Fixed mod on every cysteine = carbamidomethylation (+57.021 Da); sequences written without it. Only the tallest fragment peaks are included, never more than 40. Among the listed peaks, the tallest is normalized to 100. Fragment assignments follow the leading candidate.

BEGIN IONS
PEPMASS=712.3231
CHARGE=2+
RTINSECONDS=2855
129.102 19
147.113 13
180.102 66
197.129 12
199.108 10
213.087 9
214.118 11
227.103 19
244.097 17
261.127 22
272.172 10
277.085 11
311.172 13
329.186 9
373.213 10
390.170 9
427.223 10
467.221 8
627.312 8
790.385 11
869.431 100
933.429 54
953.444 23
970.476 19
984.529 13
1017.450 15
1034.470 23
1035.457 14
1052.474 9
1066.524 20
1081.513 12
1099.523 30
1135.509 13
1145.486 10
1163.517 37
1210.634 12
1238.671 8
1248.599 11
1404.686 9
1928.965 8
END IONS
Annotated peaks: 272.172 y2, 933.429 y8, 467.221 y8²⁺, 1034.470 y9, 1163.517 y10, 261.127 b2, 390.170 b3, 869.431 y8-CH4SO, 970.476 y9-CH4SO, 1017.450 y9-NH3, 1099.523 y10-CH4SO, 197.129 b2-CH4SO
Candidate: LM[+15.9949]ETPANM[+15.9949]MTPR [50%]; LM[+15.9949]ETPANMM[+15.9949]TPR [40%]
Source protein: Cytosol aminopeptidase (g.23115, A0A1B6EK62) | Residues: 227-238

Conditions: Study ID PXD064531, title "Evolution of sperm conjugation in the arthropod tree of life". The digestion used trypsin. Spectra were acquired on Orbitrap Fusion Lumos.